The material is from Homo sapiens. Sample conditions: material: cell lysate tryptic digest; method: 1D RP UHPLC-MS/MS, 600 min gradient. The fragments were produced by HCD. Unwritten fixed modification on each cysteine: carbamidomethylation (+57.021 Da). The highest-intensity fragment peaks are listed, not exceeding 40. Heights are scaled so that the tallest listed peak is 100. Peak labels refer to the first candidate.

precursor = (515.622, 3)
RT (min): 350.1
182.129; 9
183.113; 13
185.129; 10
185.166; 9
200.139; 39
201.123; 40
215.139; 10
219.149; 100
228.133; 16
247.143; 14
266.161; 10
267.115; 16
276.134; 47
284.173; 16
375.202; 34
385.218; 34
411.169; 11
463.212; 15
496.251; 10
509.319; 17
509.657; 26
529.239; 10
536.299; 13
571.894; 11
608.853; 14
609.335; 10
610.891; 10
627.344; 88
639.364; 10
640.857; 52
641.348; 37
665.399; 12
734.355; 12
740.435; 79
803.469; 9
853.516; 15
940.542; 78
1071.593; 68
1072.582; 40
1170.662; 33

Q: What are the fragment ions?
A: 183.113 int SL-H2O, 200.139 int QV-CO, 201.123 int SL, 219.149 a2+, 228.133 int QV, 247.143 b2+, 266.161 y2-H2O+, 276.134 int FQ, 284.173 y2+, 375.202 b3+, 385.218 y3+, 496.251 y4-H2O+, 536.299 y9++, 609.335 y5-H2O+, 627.344 y5+, 640.857 y11-H2O++, 641.348 y11-NH3++, 740.435 y6+, 853.516 y7+, 940.542 y8+, 1071.593 y9+, 1170.662 y10+

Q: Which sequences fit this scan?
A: VFQVMSLLLETHK [0.99]

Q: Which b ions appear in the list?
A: b2 and b3.

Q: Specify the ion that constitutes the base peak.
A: The ion at m/z 219.149 is a2+, corresponding to the first 2 residues (VF), charge 1+, minus CO.